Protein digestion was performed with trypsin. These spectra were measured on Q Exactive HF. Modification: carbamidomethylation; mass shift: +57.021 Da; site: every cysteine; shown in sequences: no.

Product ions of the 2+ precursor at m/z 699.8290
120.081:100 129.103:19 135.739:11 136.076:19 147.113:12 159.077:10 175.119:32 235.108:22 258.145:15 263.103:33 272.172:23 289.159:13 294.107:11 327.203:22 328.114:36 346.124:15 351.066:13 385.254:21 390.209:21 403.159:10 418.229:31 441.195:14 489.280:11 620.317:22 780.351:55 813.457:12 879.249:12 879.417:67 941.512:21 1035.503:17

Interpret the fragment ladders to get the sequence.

With m/z 699.8290 and charge 2+, the precursor has a neutral mass of 1397.643 Da.

The y ladder begins at 19.018 (water plus a proton) and is read from the C-terminus:
y1 175.119: +156.101 = R
y ion 289.159: +114.040 = possibly N, or G + G
y ion 390.209: +101.050 = T
y ion 489.280: +99.071 = V
y ion 620.317: +131.037 = M
y ion 780.351: +160.034 = C(+57.02)
y ion 879.417: +99.066 = V
y ion 1035.503: +156.086 = perhaps R, or G + V (order unknown)
Intact peptide (MH+) less the final y ion: 363.15 = a stretch that the mass alone does not identify

Putting the steps together: [363.15][156.086]VCMVT[114.040]R. This is not a full sequence.

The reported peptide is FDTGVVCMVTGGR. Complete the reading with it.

FDT weighs 363.143, for the gap of 363.15.
GV weighs 156.090, for the gap of 156.086.
GG weighs 114.043, for the gap of 114.040.
The peptide's calculated mass is 1397.643 Da.

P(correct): 99%
What each peak is: 120.08 Imm-F, 159.08 internal TG, 175.12 y1+, 235.11 a2+, 258.15 internal TGV, 263.10 b2+, 289.16 y3+, 390.21 y4+, 403.16 b4-H2O+, 489.28 y5+, 620.32 y6+, 780.35 y7+, 879.42 y8+, 1035.50 y10+